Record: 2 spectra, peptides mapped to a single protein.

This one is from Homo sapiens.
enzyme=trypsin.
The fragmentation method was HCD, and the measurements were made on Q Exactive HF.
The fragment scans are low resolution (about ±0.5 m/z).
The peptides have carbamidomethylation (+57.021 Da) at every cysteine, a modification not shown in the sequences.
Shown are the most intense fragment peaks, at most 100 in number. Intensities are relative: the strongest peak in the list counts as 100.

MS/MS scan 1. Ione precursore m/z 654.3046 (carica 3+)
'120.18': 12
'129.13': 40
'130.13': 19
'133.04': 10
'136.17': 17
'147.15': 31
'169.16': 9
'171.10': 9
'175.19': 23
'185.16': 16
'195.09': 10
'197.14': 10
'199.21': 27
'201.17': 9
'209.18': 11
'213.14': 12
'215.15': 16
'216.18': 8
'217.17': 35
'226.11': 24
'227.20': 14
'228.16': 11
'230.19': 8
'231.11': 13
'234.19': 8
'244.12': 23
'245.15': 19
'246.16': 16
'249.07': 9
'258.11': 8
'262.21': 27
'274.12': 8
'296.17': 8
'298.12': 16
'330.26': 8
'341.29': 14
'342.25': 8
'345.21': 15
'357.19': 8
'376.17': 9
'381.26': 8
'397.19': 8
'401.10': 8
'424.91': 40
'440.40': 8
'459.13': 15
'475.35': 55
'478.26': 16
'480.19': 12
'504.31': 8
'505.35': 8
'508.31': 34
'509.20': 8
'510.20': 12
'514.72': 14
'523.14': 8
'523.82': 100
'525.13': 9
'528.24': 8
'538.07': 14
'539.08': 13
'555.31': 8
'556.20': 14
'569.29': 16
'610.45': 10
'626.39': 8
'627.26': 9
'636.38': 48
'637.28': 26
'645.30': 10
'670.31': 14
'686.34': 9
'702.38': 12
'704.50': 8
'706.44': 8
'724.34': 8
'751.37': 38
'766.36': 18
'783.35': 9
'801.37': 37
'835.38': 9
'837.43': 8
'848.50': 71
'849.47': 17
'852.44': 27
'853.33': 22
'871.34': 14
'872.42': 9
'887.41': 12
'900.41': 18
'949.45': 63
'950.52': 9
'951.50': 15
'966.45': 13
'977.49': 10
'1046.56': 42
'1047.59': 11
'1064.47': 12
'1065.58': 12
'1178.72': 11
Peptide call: EECHVSELEPDKYAVR
P(correct): 99%
Fragment ions:
- 848.50: y7
- 636.38: y5
- 424.91: y7^2
- 751.37: y6
- 508.31: y4
- 175.19: y1
- 136.17: Y immonium
- 849.47: y7 iso1
- 345.21: y3
- 556.20: b4
- 871.34: b7
- 231.11: a2
- 966.45: b8-H2O
- 610.45: y10^2
- 977.49: y8
- 872.42: b7 iso1
- 627.26: a5
- 401.10: b3-H2O
- 274.12: y2
- 528.24: a4
- 509.20: y4 iso1

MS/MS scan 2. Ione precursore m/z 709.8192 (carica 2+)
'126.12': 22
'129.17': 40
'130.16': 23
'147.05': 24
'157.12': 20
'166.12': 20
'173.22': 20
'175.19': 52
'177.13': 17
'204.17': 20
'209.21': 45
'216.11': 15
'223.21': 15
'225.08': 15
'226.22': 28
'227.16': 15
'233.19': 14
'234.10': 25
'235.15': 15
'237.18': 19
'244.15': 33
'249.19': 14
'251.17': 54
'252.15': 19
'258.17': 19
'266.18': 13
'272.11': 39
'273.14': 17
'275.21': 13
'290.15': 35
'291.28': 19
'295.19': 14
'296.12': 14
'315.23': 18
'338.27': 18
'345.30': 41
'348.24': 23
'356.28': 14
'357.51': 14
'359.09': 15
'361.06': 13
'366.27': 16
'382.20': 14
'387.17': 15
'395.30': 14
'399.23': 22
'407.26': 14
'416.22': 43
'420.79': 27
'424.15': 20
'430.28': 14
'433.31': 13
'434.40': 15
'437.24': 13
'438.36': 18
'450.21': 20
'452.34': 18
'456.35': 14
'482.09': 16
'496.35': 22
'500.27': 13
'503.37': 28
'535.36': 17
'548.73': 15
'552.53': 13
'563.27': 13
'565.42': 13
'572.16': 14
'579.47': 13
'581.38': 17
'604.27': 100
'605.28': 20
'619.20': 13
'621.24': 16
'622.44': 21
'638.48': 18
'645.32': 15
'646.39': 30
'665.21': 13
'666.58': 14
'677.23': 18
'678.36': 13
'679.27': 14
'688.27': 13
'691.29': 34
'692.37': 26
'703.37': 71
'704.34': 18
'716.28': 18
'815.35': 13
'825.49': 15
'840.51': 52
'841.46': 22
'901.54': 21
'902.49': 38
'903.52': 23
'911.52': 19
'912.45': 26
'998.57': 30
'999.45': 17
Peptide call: SSDMSAHVTSPSGR
P(correct): 99%
Fragment ions:
- 604.27: y6
- 703.37: y7
- 175.19: y1 or b2
- 840.51: y8
- 416.22: y4
- 272.11: b3-H2O
- 290.15: b3
- 998.57: y10
- 503.37: y5
- 147.05: a2
- 841.46: y8 iso1
- 605.28: y6 iso1
- 157.12: b2-H2O or y1-H2O
- 911.52: y9
- 704.34: y7 iso1
- 716.28: b7
- 999.45: y10 iso1
- 815.35: b8

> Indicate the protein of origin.
Filamin-B (FLNB, O75369).